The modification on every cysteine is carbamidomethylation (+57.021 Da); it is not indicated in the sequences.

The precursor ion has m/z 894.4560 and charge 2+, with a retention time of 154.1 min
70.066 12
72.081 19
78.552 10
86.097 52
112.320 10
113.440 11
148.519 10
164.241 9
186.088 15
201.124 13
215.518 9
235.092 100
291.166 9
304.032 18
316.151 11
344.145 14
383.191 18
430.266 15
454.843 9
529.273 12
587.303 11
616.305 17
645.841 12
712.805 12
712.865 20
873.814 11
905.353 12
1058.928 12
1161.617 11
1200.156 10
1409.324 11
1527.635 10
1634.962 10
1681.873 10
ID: GQPVFSPLISALDDISE 0.90
Molecular formula: C80H126N18O28 | Monoisotopic mass: 1786.8989 Da | Error: -0.8 ppm | Share of listed intensity explained: 49% | Cleavages seen: 4 of 16 | Organism: Cryptococcus neoformans
Ion assignments: 70.066 = imm. P, 72.081 = imm. V, 86.097 = imm. L/I, 186.088 = b2, 201.124 = IS internal, 235.092 = y2, 316.151 = DIS internal, 344.145 = LDD internal, 529.273 = b5, 616.305 = b6

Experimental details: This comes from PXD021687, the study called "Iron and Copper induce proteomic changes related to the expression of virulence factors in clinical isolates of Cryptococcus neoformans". Organism of origin: Cryptococcus neoformans VNI. Experimental condition: strain: clinical isolate 2807 (VNI); material: cytoplasmic protein extract of yeast cells; medium: minimal medium. Proteolytic enzyme: trypsin. What were the spectra measured on? Q Exactive HF.